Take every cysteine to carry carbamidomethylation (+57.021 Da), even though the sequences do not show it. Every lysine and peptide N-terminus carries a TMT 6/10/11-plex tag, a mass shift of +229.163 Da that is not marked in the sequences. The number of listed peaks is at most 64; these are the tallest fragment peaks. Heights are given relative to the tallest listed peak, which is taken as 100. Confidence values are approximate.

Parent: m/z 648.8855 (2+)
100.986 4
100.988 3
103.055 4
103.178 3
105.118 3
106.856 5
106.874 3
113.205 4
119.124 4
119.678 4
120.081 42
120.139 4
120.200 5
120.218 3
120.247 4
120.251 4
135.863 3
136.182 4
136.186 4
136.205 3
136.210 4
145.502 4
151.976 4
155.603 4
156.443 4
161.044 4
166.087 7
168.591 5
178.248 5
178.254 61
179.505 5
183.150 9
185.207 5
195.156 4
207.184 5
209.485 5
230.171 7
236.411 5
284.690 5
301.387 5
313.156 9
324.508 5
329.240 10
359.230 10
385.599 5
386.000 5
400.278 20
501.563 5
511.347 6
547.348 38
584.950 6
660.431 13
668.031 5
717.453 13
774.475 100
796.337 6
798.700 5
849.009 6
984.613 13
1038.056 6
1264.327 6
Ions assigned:
- y1, 166.087
- y2, 313.156
- b1, 329.240
- b2, 400.278
- b3, 547.348
- b4, 660.431
- b5, 717.453
- b6, 774.475
- b8, 984.613
- immonium F, 120.081
- tag ion, 230.171
Peptide candidates: {"VAFLGGPLFF": "firm, 99%"}
Theoretical neutral mass: 1295.7481 Da
Intensity explained: 48%
Protein: CoA-substrate-specific enzyme activase (Dhaf_2933, B8FYN3)
Position in protein: 211-220
Taxon: Desulfitobacterium hafniense
Cleavage: one end was not made by the enzyme

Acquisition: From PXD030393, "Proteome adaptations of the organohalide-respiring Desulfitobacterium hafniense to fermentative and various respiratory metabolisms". Sample organism: Desulfitobacterium hafniense DCB-2. Peptides were produced with trypsin as the protease. MS/MS on Orbitrap Fusion Lumos, fragmentation by HCD.